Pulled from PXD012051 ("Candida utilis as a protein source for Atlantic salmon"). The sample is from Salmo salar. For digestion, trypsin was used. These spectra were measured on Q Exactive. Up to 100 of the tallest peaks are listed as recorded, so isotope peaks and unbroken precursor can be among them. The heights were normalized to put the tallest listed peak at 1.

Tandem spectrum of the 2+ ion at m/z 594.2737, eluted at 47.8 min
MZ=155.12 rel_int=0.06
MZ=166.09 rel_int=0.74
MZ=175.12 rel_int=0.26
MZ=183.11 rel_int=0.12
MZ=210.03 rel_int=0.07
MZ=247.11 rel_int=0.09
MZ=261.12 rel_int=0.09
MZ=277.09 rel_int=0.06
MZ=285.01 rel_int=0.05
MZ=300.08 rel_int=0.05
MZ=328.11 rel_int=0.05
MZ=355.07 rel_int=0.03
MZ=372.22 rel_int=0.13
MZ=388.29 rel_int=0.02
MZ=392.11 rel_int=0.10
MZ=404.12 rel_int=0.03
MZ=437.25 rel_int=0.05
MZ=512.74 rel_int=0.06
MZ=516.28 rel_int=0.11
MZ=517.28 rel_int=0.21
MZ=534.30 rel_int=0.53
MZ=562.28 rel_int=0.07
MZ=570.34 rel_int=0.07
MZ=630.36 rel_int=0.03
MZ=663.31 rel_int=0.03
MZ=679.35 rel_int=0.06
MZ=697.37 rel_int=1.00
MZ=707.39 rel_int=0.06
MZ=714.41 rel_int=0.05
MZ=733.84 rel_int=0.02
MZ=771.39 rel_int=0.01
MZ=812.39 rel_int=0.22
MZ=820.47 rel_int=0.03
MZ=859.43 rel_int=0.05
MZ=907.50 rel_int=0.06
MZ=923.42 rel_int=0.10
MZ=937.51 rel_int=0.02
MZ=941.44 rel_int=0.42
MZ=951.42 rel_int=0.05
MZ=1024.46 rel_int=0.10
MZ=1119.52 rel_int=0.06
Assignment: VM[+15.9949]EDYPYVR
Chance of being right: 0.99
Mods: oxidation on M2; Chemical formula: C53H78N12O17S; Error: -0.0 ppm; Matched intensity: 61%; Cleavages seen: 6 of 8; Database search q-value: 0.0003; Protein match: Alpha-2-macroglobulin isoform X1 (LOC106612540, A0ABM3FAX4); Observed mass: 1186.533 Da; Order not shown by the fragments: V1-M2, Y7-V8
Identified fragments: y1 = 175.12; b2-CH4SO = 183.11; b2 = 247.11; YP internal = 261.12; M[+15.9949]E internal = 277.09; M[+15.9949]ED internal = 392.11; y3 = 437.25; y4-NH3 = 517.28; y4 = 534.30; precursor-CH4SO++ = 562.28; y5 = 697.37; y6 = 812.39; y7-H2O = 923.42; y7 = 941.44